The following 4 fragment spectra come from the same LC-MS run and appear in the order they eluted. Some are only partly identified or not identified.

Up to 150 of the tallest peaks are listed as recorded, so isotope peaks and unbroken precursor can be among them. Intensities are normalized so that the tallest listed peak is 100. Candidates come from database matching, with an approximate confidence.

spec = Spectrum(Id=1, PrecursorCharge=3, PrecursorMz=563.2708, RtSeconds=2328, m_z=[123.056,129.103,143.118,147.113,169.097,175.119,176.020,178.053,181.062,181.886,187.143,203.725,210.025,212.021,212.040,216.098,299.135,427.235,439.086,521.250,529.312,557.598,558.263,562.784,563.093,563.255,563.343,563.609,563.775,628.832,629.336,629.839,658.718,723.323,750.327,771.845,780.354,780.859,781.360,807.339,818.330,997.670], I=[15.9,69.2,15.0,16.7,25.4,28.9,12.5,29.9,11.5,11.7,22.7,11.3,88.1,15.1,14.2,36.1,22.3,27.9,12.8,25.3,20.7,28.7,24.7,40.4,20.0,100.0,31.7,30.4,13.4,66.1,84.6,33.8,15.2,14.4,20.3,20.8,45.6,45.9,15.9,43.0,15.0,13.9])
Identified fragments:
175.119 → y1
521.250 → y5
750.327 → y8
807.339 → y9
723.323 → y16^2
780.354 → y17^2
771.845 → y17-NH3^2
557.598 → prec-NH3^3
780.859 → y17^2 iso1
781.360 → y17^2 iso2
Proposed peptide: KNDRPGGGVGGGN[+0.9840]GGMTR (0.85)
Matched intensity: 23% | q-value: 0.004 | Precursor neutral mass: 1686.791 Da

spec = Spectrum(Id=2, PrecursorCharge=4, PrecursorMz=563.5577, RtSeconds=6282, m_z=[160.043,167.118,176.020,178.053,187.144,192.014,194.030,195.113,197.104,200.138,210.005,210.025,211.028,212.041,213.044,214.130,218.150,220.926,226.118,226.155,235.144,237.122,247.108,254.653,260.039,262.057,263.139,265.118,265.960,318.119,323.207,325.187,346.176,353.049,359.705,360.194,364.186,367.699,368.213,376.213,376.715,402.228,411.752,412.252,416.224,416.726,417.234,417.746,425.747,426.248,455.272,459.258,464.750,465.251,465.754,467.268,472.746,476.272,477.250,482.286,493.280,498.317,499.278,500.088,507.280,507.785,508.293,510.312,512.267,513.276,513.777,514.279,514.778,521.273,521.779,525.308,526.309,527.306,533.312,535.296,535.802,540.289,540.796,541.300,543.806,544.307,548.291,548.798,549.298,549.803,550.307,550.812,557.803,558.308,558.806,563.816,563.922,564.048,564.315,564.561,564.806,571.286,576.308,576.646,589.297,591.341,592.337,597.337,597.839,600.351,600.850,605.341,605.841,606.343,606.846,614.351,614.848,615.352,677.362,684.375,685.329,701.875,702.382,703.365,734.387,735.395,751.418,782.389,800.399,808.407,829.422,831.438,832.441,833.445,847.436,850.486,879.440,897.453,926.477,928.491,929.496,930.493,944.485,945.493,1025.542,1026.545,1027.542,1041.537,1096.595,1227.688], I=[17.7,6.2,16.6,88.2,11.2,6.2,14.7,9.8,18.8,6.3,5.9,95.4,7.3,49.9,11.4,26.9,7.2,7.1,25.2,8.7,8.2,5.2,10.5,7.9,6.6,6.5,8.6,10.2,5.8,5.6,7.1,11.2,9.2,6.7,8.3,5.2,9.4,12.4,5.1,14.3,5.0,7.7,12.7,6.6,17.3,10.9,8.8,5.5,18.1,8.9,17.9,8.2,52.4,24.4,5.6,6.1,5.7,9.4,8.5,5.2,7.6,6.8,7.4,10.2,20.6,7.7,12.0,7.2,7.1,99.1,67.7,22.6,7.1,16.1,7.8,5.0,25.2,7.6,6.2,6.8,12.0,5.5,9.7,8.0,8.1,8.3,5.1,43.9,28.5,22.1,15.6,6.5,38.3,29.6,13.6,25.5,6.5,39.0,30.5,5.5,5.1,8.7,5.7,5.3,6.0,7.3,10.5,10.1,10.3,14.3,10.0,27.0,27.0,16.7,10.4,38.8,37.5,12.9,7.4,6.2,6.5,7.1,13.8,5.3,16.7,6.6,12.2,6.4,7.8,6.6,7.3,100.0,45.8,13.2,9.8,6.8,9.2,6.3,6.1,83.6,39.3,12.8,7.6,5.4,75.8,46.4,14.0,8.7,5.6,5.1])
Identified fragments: none
Proposed peptide: none found
Precursor neutral mass: 2250.202 Da

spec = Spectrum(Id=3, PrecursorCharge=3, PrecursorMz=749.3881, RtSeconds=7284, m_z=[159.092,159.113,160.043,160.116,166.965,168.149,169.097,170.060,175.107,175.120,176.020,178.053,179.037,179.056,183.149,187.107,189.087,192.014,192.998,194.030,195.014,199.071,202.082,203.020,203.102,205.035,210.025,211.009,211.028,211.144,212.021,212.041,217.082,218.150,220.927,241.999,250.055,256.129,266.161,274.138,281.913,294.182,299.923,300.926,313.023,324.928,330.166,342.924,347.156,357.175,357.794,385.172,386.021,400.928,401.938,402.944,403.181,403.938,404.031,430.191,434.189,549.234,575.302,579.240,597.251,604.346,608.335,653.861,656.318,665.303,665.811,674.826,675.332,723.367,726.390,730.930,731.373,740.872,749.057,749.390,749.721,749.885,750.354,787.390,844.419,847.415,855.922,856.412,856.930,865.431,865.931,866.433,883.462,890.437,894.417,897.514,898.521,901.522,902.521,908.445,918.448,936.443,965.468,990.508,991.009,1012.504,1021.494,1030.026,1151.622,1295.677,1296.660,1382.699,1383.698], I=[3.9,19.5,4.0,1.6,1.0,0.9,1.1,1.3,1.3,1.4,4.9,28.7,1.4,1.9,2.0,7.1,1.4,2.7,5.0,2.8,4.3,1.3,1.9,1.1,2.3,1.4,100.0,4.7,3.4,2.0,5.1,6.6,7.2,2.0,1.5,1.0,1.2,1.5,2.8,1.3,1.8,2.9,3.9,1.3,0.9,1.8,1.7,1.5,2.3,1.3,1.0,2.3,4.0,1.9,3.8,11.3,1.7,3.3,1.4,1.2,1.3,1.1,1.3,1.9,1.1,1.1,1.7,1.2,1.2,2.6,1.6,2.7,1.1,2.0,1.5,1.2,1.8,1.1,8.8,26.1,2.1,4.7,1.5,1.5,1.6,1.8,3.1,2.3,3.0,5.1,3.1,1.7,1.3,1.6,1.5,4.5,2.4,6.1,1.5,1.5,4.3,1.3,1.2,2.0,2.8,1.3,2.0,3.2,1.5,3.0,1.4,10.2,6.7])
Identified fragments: none
Proposed peptide: none found
Precursor neutral mass: 2245.142 Da

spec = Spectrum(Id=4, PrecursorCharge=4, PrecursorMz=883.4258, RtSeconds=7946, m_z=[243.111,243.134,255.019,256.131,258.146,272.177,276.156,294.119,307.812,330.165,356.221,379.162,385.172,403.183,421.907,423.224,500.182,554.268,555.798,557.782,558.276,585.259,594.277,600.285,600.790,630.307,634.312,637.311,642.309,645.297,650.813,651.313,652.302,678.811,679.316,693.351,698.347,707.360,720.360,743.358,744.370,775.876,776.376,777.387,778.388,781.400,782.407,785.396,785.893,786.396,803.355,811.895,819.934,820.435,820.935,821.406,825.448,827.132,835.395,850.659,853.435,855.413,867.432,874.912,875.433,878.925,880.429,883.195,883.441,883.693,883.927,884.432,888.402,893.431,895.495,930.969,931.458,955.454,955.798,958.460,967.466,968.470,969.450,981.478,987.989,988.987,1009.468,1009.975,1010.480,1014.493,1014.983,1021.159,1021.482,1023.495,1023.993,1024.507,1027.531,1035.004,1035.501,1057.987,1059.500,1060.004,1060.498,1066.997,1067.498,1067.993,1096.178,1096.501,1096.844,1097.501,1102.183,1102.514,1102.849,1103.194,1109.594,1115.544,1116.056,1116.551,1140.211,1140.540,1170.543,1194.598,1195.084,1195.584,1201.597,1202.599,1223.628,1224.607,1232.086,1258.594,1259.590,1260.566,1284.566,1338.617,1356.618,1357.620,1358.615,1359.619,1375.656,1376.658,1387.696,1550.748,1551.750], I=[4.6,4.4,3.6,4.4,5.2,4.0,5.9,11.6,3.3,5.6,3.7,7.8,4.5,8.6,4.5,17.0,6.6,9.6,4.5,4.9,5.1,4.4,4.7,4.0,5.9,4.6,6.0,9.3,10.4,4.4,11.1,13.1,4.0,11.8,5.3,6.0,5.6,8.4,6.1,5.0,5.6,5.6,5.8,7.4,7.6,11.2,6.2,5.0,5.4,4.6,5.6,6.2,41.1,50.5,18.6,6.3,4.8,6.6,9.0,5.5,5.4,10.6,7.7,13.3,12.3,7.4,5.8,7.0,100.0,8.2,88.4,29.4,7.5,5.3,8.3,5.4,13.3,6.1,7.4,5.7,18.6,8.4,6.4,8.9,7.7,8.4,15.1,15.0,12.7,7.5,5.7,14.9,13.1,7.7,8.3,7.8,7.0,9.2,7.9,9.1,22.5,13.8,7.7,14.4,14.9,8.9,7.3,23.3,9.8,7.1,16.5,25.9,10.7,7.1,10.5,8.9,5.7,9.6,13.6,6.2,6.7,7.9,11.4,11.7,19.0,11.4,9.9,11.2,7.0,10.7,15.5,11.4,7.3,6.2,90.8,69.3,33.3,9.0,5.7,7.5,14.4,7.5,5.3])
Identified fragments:
276.156 → y2
423.224 → y3
554.268 → y4
781.400 → y6
967.466 → y8
1096.501 → y9
1259.590 → y10
1356.618 → y11
678.811 → y11^2
778.388 → y13^2
835.395 → y14^2
1009.468 → y17^2
1115.544 → y19^2
1194.598 → y21^2
1102.183 → y28^3
356.221 → b3
634.312 → b5
600.790 → b10^2
651.313 → b11^2
785.893 → b14^2
867.432 → b15^2
931.458 → b16^2
855.413 → b22^3
1375.656 → b24^2
955.454 → b25^3
258.146 → y2-H2O
1338.617 → y11-H2O
1376.658 → y24-NH3^2
1284.566 → b11-NH3
642.309 → b11-H2O^2
777.387 → b14-NH3^2
878.925 → prec-H2O^4
679.316 → y11^2 iso1
782.407 → y6 iso1
786.396 → b14^2 iso1
968.470 → y8 iso1
1009.975 → y17^2 iso1
1010.480 → y17^2 iso2
1097.501 → y9 iso1
1102.514 → y28^3 iso1
1102.849 → y28^3 iso2
1357.620 → y11 iso1
1358.615 → y11 iso2
1359.619 → y11 iso3
Proposed peptide: LLEDYKN[+0.9840]EHGTIVGYQNAKPYEGENLMFEK (0.25) or LLEDYKNEHGTIVGYQ[+0.9840]NAKPYEGENLMFEK (0.05) or LLEDYKNEHGTIVGYQNAKPYEGENLMFEK via the M+1 peak (0.05)
Precursor neutral mass: 3529.674 Da

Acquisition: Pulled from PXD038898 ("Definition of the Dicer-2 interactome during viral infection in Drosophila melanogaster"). The sample was obtained from Drosophila melanogaster. The study maps in vivo protein partners of Dicer-2 in adult fruit flies by anti-GFP immunoprecipitation and mass spectrometry. Dicer-2 null flies complemented with wild-type, helicase-mutant or RNase III-mutant GFP::Dicer-2 were compared with control lines (wild-type and GFP-expressing) after mock (TRIS) or Drosophila C virus injection, in triplicate. Conditions of this sample: material: whole adult flies; extract: anti-GFP immunoprecipitate. Enzymatic digestion was performed using trypsin. Measured on Q Exactive.